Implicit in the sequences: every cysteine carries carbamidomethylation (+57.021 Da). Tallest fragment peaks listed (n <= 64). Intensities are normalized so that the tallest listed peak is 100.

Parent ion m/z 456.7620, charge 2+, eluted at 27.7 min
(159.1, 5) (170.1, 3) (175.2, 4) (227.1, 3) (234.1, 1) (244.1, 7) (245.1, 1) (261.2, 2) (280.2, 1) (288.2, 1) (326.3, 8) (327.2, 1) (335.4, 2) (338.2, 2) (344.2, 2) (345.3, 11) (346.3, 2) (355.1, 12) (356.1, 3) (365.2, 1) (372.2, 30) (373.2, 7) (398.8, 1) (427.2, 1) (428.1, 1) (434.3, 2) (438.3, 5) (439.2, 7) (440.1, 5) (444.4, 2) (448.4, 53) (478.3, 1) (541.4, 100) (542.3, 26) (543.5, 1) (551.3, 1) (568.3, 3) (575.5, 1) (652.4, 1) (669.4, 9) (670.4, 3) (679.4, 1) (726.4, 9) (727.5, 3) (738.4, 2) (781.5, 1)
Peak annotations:
- y_3, 372.2
- b_4, 444.4
- b_5, 541.4
- y_3-NH3, 355.1
- b_6 or y_6, 669.4
- y_3-NH3 isotope, 356.1
- y_3 isotope, 373.2
- b_5 isotope, 542.3
Proposed sequence: ENSLPKPK
Est. probability: 0.30
Alternative assignments: IELPDLGR - 0.10; other - 0.60
More than one sequence is compatible with the scan.
Precursor neutral mass: 911.509 Da

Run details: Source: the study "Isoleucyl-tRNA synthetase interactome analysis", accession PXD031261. The sample derives from Homo sapiens. Sample conditions: strain: HEK293T; material: cells (anti-Flag affinity purification eluate); treatment: bait: Flag-tagged IARS1 construct; extract: anti-Flag immunoprecipitation, in-gel trypsin digest. Proteolysis: trypsin. Mass spectrometer: Orbitrap Fusion Lumos. Fragment m/z values are accurate only to about 0.5.